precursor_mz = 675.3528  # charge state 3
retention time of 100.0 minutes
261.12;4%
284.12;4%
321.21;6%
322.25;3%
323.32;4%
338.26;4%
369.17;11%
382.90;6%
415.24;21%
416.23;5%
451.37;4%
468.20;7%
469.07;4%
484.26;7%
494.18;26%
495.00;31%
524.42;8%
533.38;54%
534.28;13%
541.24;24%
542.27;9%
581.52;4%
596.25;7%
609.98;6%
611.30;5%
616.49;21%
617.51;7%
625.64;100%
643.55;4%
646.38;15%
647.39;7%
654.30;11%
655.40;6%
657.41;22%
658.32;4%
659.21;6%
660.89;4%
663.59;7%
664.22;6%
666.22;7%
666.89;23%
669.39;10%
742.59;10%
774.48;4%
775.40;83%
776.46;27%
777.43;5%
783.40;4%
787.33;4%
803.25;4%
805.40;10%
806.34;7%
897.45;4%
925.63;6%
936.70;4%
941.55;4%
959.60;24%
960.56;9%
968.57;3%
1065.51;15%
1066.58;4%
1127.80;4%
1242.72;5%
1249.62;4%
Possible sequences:
1) (tmtpro)-DLLEPSPADQLGN(deam)GHR (0.98)
PTMs: a TMTpro tag on the N-terminus and deamidation on N13; Mass error: +3.5 ppm; Share of listed intensity explained: 62%; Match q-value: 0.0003; Protein: Ankyrin repeat and LEM domain-containing protein 2 (ANKLE2, Q86XL3); Position in protein: 773-788; Organism: Homo sapiens; Neutral mass: 2023.037 Da; Residues whose order the peaks leave open: D1-L3, P5-S6, G14-H15
Peaks accounted for:
mz,ion
369.17,y3
484.26,y4
524.42,y10-H2O^2
533.38,y10^2 or b2
541.24,y5
542.27,y5 M+1
616.49,y12-H2O^2
625.64,y12^2
646.38,b3
647.39,b3 M+1
654.30,y6
655.40,y6 M+1
669.39,prec-H2O^3
742.59,b11^2
775.40,b4
776.46,b4 M+1
897.45,y8
925.63,b15^2
941.55,b6-H2O
959.60,b6
960.56,b6 M+1
968.57,y9
1065.51,y10
1066.58,y10 M+1
1242.72,b9
1249.62,y12

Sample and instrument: The sample material stems from Homo sapiens. Recorded for this sample: strain: HEK293A; material: cells; extract: streptavidin pulldown of biotinylated proteins; multiplexed conditions: Galphaq(Q209L)-TurboID, Galphaq(wild type)-TurboID, TurboID-CaaX control. Digestion of the proteins employed trypsin. Mass spectrometer: Orbitrap Fusion. Fragmentation method: CID. MS2 resolution: low (0.5 m/z tolerance).